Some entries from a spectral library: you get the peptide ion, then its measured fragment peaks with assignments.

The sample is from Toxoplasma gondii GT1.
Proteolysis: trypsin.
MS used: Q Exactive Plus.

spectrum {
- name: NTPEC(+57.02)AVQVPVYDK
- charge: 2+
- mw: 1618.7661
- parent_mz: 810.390
peak_mz,Relative,annotation
129.065,4,
129.102,7,y1-H2O
133.041,3,imm(C(cam))
136.075,5,imm(Y)
143.080,11,
147.112,6,y1
157.133,4,
171.076,15,
171.113,23,internal-AV
175.118,6,
188.103,25,a2
199.107,17,internal-TP
216.097,13,b2
227.101,31,internal-PE
229.117,3,
230.431,3,
232.072,3,internal-C(+57.02)A
248.070,5,
262.139,19,y2
295.142,4,b3-H2O
300.155,5,
322.187,5,
387.135,23,internal-PEC(+57.02)
425.206,23,y3
456.208,3,
458.171,15,internal-PEC(+57.02)A
466.238,23,
475.217,12,internal-PVYD
512.197,3,
547.220,4,
557.238,17,internal-PEC(+57.02)AV
565.312,4,
603.311,4,y5-H2O
621.323,100,y5
629.299,5,
685.300,20,
702.842,47,y12²⁺
719.357,4,
720.393,20,y6
766.360,4,
784.366,19,
796.395,38,
801.383,3,precursor-H2O²⁺
831.423,13,y7-NH3
848.447,18,y7
905.428,5,
909.473,12,
910.482,14,
947.518,19,y8
958.452,12,
959.448,18,
960.464,4,
976.447,5,
977.464,4,
1018.555,16,y9
1070.512,13,
1156.538,5,
1157.545,17,
1178.590,18,y10
1307.613,6,y11
1319.593,11,
1343.610,5,
1404.672,19,y12
1456.685,4,
}
Probability correct: 99%